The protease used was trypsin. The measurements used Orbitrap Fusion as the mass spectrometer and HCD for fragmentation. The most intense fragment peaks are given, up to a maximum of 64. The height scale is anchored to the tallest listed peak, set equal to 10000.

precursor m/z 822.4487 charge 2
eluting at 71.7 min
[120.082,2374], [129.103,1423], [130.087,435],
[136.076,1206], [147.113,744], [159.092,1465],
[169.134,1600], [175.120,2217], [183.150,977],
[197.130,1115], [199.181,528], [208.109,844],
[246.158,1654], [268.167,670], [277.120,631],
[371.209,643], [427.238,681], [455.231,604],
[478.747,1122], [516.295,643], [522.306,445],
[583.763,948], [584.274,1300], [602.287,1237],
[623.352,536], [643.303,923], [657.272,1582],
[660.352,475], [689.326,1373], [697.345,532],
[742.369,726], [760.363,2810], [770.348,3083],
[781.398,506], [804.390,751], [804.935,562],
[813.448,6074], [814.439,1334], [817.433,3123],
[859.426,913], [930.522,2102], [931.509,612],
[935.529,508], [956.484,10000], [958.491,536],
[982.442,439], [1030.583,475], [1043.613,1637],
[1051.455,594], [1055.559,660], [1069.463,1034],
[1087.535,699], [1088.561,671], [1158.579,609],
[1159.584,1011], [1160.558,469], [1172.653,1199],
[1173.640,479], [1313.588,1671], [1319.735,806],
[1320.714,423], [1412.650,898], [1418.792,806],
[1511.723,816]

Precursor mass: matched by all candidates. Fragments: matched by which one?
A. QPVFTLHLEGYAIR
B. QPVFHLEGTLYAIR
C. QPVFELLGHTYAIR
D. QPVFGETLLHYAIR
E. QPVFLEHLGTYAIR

(C)
The matched b and y ions number 7 for A, 6 for B, 10 for C, 6 for D and 8 for E.

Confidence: 0.90
Peak assignments:
175.120	y1+
522.306	y4+
623.352	y5+
817.433	y7+
930.522	y8+
1043.613	y9+
1172.653	y10+
1319.735	y11+
660.352	y11++
1418.792	y12+
208.109	b2-H2O+
455.231	b4-NH3+
584.274	b5-NH3+
697.345	b6-NH3+
813.448	prec-H2O++
120.082	immonium F
136.076	immonium Y
Looks chimeric with: FNEEHIPDSPFVVPVASPSGDAR [z=3] - y2+ 246.158, y7+ 689.326, y8+ 760.363, b6+ 770.348, y9+ 859.426, y10+ 956.484, y11+ 1055.559, b9+ 1069.463, b11+ 1313.588, b12+ 1412.650, b13+ 1511.723